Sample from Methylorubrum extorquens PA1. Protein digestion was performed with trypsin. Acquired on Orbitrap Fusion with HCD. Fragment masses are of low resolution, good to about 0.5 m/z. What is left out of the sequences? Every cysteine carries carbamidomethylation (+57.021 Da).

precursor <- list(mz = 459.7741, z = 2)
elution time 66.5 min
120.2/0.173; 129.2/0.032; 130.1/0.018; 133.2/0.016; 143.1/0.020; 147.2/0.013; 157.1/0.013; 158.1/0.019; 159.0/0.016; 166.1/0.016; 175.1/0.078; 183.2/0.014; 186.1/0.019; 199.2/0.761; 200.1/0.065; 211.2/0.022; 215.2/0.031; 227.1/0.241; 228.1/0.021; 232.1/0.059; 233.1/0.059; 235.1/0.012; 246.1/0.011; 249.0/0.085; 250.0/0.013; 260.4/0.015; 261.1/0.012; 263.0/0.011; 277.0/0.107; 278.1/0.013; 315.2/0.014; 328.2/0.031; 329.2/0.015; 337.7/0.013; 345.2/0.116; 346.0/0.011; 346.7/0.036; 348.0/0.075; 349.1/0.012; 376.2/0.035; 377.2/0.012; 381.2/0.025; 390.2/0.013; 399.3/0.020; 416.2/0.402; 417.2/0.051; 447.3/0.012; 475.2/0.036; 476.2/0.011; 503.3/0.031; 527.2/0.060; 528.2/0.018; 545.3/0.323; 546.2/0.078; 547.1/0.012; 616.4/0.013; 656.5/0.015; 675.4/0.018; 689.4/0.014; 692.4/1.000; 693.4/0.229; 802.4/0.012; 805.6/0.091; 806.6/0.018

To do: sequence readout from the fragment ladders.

Precursor m/z = 459.7741, charge = 2+, neutral mass = 917.534 Da.

y series from the C-terminal end, starting value H2O + H+ (19.018):
y1 175.1: +156.1 = R
y2 232.1: +57.0 = G
y3 345.2: +113.1 = L/I
y4 416.2: +71.0 = A
y5 545.3: +129.1 = E
y6 692.4: +147.1 = F
y7 805.6: +113.2 = L/I
Taking the last y ion from MH+ leaves 112.9 = L/I

b-ion ladder, read starting at the N-terminus, from a single proton (1.007):
b2 227.1: +226.1 = perhaps E + P, or L/I + L/I (order unknown)
b4 503.3: +276.2 = perhaps E + F, or E + M(+15.99), or L/I + Y (order unknown)

The peptide matched here is LLFEALGR; its mass is calculated as 917.533 Da. The steps do not tell L from I, so the letters chosen there are not shown by the ladders.

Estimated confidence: very high, 99%
Identified fragments: 120.2 imm. F; 175.1 y1; 199.2 a2; 215.2 y2-17; 227.1 b2; 232.1 y2; 328.2 y3-17; 345.2 y3; 346.7 y6(2+); 399.3 y4-17; 416.2 y4; 417.2 y4 iso1; 475.2 a4; 503.3 b4; 527.2 y5-18; 545.3 y5; 546.2 y5 iso1; 692.4 y6; 693.4 y6 iso1; 805.6 y7; 806.6 y7 iso1